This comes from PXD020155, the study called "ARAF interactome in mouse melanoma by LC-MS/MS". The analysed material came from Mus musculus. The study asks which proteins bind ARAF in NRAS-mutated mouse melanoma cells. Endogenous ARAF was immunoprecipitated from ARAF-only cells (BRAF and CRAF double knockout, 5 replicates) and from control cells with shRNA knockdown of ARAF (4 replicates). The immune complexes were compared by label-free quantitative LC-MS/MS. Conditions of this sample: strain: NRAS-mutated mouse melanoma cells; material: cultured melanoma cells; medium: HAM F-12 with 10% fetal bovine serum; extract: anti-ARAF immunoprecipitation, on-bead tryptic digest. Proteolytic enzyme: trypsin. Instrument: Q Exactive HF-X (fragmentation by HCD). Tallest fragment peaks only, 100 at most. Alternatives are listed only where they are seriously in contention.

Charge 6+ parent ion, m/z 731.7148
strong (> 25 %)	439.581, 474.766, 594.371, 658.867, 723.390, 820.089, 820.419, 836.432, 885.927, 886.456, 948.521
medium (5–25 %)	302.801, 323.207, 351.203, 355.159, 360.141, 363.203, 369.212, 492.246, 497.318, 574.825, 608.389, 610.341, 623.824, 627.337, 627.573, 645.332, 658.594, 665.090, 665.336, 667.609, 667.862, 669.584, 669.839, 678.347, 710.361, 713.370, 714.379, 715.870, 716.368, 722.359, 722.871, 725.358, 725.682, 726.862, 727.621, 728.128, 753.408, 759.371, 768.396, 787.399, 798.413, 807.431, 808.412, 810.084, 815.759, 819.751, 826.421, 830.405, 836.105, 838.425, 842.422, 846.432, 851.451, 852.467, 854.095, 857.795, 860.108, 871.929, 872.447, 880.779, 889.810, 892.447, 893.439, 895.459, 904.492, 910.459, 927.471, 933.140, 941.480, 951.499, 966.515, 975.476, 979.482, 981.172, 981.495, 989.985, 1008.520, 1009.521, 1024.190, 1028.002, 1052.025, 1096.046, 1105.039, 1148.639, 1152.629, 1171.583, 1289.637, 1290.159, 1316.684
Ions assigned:
mz,ion
497.318,y4
594.371,y5 +P
948.521,y8 +PQE
474.766,y8++
1148.639,y10 +SL
574.825,y10++
610.341,y11++ +A
658.867,y12++ +P
439.581,y12+++
723.390,y13++ +E
807.431,y15++ +PA
904.492,y17++ +PP
360.141,b3 +TEE
826.421,b7
910.459,b15++
1096.046,b18++ +LEE
1289.637,b22++
860.108,b22+++
892.447,b23+++ +P
714.379,y13-H2O++
808.412,b7-H2O
715.870,b12-H2O++
716.368,b12-NH3++
323.207,int PPK
355.159,int PQE
363.203,int PPPA
369.212,int PASL
492.246,int PPPAE
Interpretation: TEELKPQVEEKHLEELEEKSATPPPAEPASLPQEPPKPR
Reliability: 90%
Calculated monoisotopic mass: 4384.2438 Da
Precursor error: +0.3 ppm
Matched intensity: 41%
Bond coverage: 14 of 38
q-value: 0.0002
Measured neutral mass: 4384.245 Da